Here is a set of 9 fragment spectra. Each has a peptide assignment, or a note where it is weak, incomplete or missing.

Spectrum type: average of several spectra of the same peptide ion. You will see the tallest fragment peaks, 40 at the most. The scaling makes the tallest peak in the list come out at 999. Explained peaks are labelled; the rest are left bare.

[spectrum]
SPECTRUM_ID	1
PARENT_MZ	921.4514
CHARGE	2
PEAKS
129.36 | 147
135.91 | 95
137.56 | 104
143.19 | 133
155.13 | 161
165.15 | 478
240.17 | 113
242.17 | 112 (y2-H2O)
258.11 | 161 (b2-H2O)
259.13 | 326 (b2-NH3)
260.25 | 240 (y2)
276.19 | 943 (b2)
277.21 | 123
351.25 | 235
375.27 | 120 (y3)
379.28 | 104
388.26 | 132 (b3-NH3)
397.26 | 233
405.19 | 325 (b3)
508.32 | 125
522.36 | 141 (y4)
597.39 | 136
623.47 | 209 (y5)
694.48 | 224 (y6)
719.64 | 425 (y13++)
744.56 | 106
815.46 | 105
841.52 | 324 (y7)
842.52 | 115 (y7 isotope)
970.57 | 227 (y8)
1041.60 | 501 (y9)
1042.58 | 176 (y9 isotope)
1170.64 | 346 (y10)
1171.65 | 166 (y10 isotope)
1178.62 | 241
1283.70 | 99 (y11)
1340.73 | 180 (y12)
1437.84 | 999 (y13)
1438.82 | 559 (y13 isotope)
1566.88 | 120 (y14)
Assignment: FQEPGLEAEFATFDLK, probability 99%
Modified residues: none
Explained intensity: 73%
Cleavages seen: 13 of 15

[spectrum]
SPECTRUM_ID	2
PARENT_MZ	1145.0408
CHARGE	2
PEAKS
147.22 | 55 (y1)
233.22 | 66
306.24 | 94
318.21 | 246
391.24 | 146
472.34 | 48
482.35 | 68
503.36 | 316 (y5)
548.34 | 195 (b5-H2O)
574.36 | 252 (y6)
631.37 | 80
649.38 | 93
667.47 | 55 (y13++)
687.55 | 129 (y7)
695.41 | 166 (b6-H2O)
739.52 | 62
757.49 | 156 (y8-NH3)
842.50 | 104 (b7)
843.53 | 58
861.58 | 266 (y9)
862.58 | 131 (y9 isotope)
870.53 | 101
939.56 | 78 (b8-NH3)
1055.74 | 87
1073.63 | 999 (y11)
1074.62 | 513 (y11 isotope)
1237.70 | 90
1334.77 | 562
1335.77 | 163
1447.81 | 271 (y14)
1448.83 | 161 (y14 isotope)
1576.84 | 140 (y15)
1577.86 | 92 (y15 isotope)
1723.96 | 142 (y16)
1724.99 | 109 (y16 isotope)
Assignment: FTM(ox)GLFENPYPDSSLAGELGK, probability 99%
Modified residues: oxidation on M3
Explained intensity: 69%
Cleavages seen: 10 of 20

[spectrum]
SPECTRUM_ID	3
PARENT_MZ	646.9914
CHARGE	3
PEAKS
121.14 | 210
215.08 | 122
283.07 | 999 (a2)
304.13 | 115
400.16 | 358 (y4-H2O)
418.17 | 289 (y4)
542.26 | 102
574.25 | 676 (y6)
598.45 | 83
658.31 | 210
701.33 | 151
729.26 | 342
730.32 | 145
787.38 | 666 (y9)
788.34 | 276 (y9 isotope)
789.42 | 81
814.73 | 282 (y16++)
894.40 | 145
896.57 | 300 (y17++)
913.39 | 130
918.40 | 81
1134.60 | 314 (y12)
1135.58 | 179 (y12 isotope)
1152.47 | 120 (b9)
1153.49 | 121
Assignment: FYDELHAYLAAAGVDGVK, probability 90%
Modified residues: none
Explained intensity: 69%
Cleavages seen: 6 of 17

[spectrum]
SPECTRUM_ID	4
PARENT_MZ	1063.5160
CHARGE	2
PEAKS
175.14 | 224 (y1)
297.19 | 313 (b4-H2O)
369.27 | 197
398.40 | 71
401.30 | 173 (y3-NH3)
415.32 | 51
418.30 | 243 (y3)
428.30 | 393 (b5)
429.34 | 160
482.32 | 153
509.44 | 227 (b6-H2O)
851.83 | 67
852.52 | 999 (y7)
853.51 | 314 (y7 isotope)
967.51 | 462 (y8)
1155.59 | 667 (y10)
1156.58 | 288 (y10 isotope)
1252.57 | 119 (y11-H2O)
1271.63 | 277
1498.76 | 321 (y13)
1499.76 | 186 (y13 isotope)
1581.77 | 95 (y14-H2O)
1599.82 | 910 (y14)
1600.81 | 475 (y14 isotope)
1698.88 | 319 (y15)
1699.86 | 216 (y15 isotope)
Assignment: GGSLLVTDLDSTN(deam)GTYINER, probability 90%
Modified residues: deamidation on N13
Explained intensity: 88%
Cleavages seen: 8 of 19

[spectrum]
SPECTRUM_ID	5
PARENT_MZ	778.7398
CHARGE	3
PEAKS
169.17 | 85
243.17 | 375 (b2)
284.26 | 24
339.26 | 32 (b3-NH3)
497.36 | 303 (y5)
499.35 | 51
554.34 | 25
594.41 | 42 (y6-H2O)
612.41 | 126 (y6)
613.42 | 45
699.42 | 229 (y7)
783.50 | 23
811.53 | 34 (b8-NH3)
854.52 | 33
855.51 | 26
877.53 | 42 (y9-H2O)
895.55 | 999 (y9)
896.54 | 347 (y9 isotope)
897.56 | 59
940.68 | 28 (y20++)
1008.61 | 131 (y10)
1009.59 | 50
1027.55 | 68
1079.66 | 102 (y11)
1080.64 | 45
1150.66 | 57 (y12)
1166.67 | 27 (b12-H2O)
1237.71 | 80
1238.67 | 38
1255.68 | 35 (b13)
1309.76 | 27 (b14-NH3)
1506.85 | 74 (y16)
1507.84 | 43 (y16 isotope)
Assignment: IEIVGTNTPTASAALPVSN(deam)GGHAR, probability 99%
Modified residues: deamidation on N19
Explained intensity: 82%
Cleavages seen: 10 of 23

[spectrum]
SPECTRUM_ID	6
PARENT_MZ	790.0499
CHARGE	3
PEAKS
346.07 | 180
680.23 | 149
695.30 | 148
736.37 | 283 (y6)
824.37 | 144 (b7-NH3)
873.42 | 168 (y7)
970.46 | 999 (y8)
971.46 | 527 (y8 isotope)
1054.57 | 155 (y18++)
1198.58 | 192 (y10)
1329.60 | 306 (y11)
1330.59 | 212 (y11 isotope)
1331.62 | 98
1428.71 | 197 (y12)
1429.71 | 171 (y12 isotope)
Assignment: FLDM(ox)FGNVVMDIPHALFEEK, probability 85%
Modified residues: oxidation on M4
Explained intensity: 85%
Cleavages seen: 7 of 19
Source protein: Pyruvate, phosphate dikinase 2 (PPDK2, Q42368)
Organism: Zea mays

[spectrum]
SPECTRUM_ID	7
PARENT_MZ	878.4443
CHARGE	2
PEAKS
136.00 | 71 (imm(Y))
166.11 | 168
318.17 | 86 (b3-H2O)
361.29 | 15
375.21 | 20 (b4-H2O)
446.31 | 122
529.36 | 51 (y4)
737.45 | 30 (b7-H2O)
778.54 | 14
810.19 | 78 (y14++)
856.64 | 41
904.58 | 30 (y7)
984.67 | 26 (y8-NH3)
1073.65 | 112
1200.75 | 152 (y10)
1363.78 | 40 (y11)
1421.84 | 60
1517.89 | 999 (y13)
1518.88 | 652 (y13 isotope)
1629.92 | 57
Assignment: HTPGYQAPVYIEQPR, probability 90%
Modified residues: none
Explained intensity: 79%
Cleavages seen: 6 of 14

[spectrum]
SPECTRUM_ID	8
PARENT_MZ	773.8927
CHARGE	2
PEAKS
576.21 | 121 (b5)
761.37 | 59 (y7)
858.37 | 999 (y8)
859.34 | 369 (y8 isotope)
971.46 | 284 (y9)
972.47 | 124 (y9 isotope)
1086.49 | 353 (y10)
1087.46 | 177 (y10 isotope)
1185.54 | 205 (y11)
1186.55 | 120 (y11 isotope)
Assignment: ITM(ox)VDLPLGATEDR, probability 90%
Modified residues: oxidation on M3
Explained intensity: 100%
Cleavages seen: 5 of 13

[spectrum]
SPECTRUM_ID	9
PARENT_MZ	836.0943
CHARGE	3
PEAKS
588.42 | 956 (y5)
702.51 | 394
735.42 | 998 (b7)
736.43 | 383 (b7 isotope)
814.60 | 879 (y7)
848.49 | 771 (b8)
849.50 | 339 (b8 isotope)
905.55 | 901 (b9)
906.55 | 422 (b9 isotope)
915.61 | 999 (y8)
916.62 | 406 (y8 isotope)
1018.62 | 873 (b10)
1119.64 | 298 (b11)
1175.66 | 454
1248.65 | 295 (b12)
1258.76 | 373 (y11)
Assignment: HAGGPWELGLTETNQTLIQN(deam)GLR, probability 80%; or HAGGPWELGLTETNQTLIQ(deam)NGLR, probability 10%
The doubt is over which residue is modified.
Source protein: Ferredoxin-dependent glutamate synthase, chloroplastic (GLSF, P23225)
Organism: Zea mays

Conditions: In terms of species, the sample is from Zea mays. Peptides were fragmented with HCD. Fragment tolerance: 0.5 m/z.